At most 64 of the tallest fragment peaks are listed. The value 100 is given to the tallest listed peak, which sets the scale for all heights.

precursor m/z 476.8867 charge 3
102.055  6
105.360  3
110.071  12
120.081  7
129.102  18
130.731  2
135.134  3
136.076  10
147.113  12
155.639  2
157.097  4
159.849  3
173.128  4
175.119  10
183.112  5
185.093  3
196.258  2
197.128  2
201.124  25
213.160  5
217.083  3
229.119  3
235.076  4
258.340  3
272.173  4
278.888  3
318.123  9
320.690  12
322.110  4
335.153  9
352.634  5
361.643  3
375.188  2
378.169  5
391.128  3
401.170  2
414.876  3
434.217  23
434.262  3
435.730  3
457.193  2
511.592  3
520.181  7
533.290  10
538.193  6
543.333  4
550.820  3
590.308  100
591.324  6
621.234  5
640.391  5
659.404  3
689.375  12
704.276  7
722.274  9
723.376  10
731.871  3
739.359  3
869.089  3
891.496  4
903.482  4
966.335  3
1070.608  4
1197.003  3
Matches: {"SSM[+15.9949]SETTVGVVC[+57.0215]R": 0.98}
Mods: oxidation on M3 and carbamidomethylation on C12
Elemental formula: C55H97N17O23S2
Monoisotopic mass: 1427.6385 Da
Precursor error: -0.1 ppm
Order taken from the database: S1-M3, S4-T7
Fragment matches: E immonium 102.055; internal-VG-CO 129.102; internal-VG 157.097; internal-TV-CO 173.128; y(1) 175.119; internal-TV-H2O 183.112; internal-TV 201.124; internal-SE 217.083; internal-SM[+15.9949] 235.076; y(2)-NH3 318.123; b(3) 322.110; y(2) 335.153; b(4)-H2O 391.128; y(3) 434.217; b(5)-H2O 520.181; y(4) 533.290; y(5) 590.308; y(6) 689.375; b(7)-H2O 722.274

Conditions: The sample was obtained from Homo sapiens. Digestion: trypsin. MS2 fragmentation method: HCD.